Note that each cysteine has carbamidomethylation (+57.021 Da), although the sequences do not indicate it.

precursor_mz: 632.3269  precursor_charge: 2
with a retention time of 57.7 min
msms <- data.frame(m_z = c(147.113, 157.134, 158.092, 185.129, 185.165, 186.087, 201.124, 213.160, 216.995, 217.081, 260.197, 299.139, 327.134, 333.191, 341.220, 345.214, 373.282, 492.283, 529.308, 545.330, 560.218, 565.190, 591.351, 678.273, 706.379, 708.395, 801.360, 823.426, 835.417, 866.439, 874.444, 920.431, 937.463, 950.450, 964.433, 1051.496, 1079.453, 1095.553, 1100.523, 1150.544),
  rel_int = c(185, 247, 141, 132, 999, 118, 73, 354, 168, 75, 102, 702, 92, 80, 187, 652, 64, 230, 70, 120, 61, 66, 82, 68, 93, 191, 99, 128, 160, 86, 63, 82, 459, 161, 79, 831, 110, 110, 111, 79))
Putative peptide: LVTDEDVFPTK, 99%
Mods: none
Formula: C57H90N12O20
Monoisotopic mass: 1262.6394 Da
Precursor error: -0.1 ppm
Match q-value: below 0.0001
Neutral mass: 1262.639 Da
Stretches of unproven order: L1-V2, P9-T10
Fragment assignments: 147.113 = y1, 185.165 = a2, 201.124 = int(VT), 213.160 = b2, 217.081 = int(TD), 345.214 = y3, 492.283 = y4, 591.351 = y5, 706.379 = y6, 835.417 = y7, 950.450 = y8, 1051.496 = y9
Apparently also in the isolation window: YYNDYGDIIK/2 at m/z 632.30, with 260.197 = y2, 327.134 = b2, 373.282 = y3, 545.330 = y5, 708.395 = y6, 937.463 = y8, 1100.523 = y9

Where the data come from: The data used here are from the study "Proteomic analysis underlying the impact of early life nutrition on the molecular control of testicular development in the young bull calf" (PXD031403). Sample organism: Bos taurus. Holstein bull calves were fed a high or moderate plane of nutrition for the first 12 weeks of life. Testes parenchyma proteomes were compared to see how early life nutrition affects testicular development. Experimental condition: material: testes parenchyma. Proteolysis was carried out with trypsin. Tandem mass spectra were obtained on Q Exactive by means of HCD fragmentation.